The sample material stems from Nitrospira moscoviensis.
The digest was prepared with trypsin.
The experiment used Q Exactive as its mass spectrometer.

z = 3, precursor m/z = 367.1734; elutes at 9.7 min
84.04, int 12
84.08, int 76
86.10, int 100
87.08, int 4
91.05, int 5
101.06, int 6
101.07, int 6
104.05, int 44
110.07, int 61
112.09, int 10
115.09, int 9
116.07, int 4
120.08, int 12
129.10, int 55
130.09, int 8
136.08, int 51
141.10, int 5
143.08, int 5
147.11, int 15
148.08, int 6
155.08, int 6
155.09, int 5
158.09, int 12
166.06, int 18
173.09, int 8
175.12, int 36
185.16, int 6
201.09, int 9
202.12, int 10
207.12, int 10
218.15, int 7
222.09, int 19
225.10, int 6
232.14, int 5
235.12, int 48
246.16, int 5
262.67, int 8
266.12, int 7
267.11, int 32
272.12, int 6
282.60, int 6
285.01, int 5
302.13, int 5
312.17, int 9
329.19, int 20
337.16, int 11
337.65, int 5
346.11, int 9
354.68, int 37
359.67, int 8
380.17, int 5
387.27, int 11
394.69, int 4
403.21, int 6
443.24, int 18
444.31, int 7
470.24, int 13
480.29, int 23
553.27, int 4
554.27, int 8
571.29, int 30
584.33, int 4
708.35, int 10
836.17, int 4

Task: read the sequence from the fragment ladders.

Precursor m/z 367.1734, charge 3+, neutral mass 1098.498 Da.

For the y series, read from the C-terminus and start from water plus a proton (19.018):
y1 175.12: +156.10 = R
y2 232.14: +57.02 = G
y3 329.19: +97.05 = P
y4 443.24: +114.05 = N
y5 571.29: +128.05 = Q
y6 708.35: +137.06 = H
Delta mass, final y ion to intact peptide (MH+): 391.16 = a gap that this step does not resolve

Partial sequence: [gap 391.16]HQNPGR.

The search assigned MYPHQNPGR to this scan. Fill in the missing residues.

MYP accounts for the 391.16 gap (calc. 391.157).
Total: 1098.503 Da calculated, 1098.498 Da from the precursor.

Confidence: almost certain, 99%
Peak assignments:
  175.12 y(1)
  232.14 y(2)
  329.19 y(3)
  443.24 y(4)
  571.29 y(5)
  708.35 y(6)
  354.68 y(6)^2+
  403.21 y(7)^2+
  158.09 y(1)-17
  312.17 y(3)-17
  554.27 y(5)-17
  394.69 y(7)-17^2+
  267.11 a(2)
  380.17 HQN internal
  84.04 imm(Q-17)
  101.07 imm(Q)
  104.05 imm(M)
  110.07 imm(H)
  112.09 imm(R-17)
  136.08 imm(Y)